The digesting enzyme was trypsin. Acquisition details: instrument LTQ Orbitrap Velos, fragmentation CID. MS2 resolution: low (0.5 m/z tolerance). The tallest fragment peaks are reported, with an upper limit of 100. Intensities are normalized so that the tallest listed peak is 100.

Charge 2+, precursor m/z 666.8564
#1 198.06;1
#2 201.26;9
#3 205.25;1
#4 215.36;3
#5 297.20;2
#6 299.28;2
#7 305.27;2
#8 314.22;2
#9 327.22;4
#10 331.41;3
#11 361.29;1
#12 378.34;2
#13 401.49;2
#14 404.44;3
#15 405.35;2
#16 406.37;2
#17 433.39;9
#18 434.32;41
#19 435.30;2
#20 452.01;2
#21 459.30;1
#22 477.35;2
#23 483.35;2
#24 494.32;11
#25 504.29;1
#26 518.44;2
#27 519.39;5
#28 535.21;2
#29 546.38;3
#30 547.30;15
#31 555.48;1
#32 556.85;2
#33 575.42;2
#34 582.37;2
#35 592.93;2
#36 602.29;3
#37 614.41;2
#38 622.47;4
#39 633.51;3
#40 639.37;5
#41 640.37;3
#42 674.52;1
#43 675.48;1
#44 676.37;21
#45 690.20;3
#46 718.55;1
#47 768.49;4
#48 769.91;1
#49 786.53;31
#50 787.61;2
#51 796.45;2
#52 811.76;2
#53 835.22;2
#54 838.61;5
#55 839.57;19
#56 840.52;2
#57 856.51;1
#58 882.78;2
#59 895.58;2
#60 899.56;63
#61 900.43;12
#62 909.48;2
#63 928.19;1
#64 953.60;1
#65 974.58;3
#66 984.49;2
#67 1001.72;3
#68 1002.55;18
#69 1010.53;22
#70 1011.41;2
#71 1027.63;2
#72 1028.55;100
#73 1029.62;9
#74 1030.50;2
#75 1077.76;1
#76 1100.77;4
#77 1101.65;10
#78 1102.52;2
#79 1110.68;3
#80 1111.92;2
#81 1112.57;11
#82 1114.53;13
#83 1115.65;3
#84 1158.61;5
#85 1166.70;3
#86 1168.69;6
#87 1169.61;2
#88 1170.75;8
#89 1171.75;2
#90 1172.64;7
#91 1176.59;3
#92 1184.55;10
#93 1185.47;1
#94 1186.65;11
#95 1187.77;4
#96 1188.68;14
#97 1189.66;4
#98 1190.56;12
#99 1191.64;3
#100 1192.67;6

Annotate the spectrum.
y3 +VGR 331.41; y4 +Y 494.32; y6 +EY 786.53; y7 +L 899.56; b1 +[iTRAQ8plex]-E 434.32; b2 +L 547.30; b3 +E 676.37; b4 +Y 839.57; b5 +Y 1002.55; b6 +V 1101.65; b7 +G 1158.61; y4-NH3 477.35; y5-H2O 639.37; y6-H2O 768.49; b5-H2O 984.49; a1 406.37; a2 519.39; a5 974.58; b1 isotope 435.30; y6 isotope 787.61; b4 isotope 840.52; y7 isotope 900.43; b6 isotope 1102.52

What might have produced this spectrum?
1. [iTRAQ8plex]-ELEYYVGR (secure)

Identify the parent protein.
NPC intracellular cholesterol transporter 1 (Npc1, G3V7K5, Rattus norvegicus), residues 144 to 151.

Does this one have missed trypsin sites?
Zero missed sites.

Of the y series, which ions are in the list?
y3, y4, y6 and y7.